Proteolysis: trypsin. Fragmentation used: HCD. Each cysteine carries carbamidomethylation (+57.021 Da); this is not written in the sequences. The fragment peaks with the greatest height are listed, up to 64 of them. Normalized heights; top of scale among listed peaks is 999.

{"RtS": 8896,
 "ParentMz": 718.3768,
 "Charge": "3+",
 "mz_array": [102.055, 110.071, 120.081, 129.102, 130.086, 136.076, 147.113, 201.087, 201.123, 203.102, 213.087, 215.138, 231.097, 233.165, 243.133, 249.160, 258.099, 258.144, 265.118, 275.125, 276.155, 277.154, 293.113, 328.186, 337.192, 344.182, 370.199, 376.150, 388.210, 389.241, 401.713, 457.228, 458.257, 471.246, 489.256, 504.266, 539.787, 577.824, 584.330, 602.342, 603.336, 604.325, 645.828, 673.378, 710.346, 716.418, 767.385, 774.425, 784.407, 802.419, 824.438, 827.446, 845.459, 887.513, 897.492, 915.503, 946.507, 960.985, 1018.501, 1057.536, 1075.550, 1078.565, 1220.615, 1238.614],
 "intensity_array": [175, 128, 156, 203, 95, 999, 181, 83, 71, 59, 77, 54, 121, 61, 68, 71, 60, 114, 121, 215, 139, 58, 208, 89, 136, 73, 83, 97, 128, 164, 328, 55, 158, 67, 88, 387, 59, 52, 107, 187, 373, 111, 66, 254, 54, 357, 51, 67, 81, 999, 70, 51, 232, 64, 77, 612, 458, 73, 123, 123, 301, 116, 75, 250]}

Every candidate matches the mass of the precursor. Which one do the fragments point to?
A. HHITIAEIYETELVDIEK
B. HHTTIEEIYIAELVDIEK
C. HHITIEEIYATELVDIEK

Candidate A. How many b and y ions does each candidate match? 22 for A, 8 for B and 12 for C.

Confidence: 0.99
Fragment assignments: imm(E) (102.055), imm(H) (110.071), y1-18 (129.102), y1-17 (130.086), imm(Y) (136.076), y1 (147.113), internal-AE (201.087), internal-ET-28 (203.102), internal-ET-18 (213.087), internal-IT (215.138), internal-ET (231.097), internal-EI (243.133), internal-IY-28 (249.160), y2-18 (258.144), internal-YE-28 (265.118), b2 (275.125), y2 (276.155), internal-IY (277.154), internal-YE (293.113), b6-18^2 (328.186), b6^2 (337.192), internal-TEL (344.182), b3-18 (370.199), b3 (388.210), y3 (389.241), b7^2 (401.713), internal-ELVD (457.228), b8^2 (458.257), b4-18 (471.246), b4 (489.256), y4 (504.266), b9^2 (539.787), b5-18 (584.330), b5 (602.342), y5 (603.336), b11-18^2 (645.828), b6 (673.378), b12-18^2 (710.346), y6 (716.418), y13-18^2 (767.385), a7 (774.425), b7-18 (784.407), b7 (802.419), y7-18 (827.446), y7 (845.459), a8 (887.513), b8-18 (897.492), b8 (915.503), y8 (946.507), y9-18 (1057.536), y9 (1075.550), b9 (1078.565), y10 (1238.614)